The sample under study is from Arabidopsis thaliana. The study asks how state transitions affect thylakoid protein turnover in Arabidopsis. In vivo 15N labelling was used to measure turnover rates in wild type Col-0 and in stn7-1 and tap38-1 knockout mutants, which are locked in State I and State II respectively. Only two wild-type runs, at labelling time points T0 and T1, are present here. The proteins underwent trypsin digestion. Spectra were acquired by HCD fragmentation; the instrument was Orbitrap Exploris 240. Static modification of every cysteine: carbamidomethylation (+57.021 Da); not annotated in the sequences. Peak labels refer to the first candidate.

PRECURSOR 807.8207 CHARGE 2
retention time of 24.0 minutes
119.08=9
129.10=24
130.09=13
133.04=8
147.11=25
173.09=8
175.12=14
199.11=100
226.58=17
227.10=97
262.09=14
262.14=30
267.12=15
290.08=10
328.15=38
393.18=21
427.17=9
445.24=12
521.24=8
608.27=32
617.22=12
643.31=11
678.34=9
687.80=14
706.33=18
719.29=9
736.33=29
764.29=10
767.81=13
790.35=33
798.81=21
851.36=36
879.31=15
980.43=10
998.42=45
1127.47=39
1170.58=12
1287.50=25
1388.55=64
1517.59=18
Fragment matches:
129.10 y1-H2O
130.09 y1-NH3
133.04 immonium C(cam)
147.11 y1
199.11 a2
227.10 b2
262.09 TC internal
262.14 y2
290.08 CE internal
328.15 b3
393.18 y3
521.24 y4
608.27 y5
617.22 b5
736.33 y6
764.29 b6
798.81 prec-H2O^2
851.36 y7
879.31 b7
998.42 y8
1127.47 y9
1287.50 y10
1388.55 y11
1517.59 y12
Top candidate: PETCEFDQSQMDK 99%
PTMs: only the fixed ones; Chemical formula: C65H99N17O27S2; Calculated monoisotopic mass: 1613.6338 Da; Precursor mass error: -4.3 ppm; Share of listed intensity explained: 77%; Bonds covered: 12 of 12; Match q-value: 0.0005; Neutral mass: 1613.627 Da; Peptide ends: one end was not made by the enzyme; Stretches of unproven order: none